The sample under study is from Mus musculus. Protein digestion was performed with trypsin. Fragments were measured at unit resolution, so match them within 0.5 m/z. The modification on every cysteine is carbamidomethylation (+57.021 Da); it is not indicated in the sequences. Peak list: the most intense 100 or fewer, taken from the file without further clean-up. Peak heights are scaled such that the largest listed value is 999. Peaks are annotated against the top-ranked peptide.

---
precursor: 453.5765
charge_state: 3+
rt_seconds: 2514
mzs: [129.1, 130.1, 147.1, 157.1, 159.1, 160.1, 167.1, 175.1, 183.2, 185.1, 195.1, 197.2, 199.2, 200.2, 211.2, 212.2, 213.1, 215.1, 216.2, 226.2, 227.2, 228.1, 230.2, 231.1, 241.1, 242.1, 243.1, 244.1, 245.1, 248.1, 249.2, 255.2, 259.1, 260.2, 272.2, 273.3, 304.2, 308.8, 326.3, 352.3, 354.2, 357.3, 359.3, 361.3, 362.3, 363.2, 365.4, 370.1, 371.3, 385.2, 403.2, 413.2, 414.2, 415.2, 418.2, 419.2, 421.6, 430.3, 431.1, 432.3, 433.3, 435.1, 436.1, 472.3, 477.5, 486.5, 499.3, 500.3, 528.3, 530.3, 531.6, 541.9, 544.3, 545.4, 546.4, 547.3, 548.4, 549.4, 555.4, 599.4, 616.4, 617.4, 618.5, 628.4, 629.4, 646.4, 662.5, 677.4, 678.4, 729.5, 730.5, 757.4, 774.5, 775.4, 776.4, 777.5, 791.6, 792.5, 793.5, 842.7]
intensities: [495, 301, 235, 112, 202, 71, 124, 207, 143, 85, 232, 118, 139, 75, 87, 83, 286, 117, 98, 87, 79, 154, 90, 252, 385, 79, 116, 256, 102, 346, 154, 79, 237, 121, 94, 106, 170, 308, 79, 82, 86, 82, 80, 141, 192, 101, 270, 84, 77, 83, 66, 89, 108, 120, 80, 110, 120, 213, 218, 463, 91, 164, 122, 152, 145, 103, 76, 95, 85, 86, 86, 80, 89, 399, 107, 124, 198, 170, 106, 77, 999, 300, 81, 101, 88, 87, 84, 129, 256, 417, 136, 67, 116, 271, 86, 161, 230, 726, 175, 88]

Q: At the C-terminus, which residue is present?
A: The residue is arginine (R).

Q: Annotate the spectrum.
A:
y5	616.4
y3	432.3
y6	729.5
y4	545.4
b2-H2O	241.1
y5++	308.8
y5 M+1	617.4
y6++	365.4
a2	231.1
b2	259.1
y1	175.1
y2	304.2
y6 M+1	730.5
y3-NH3	415.2
y1-H2O	157.1
y4 M+1	546.4
y8++	486.5
y3 M+1	433.3
y7	842.7
b9++ or y4-NH3	528.3
b3-H2O	370.1
y9-H2O++	541.9
y5-NH3	599.4
b4-H2O	499.3

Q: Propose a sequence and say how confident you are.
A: EEEELIALKER
Confidence in the match: confident, 99%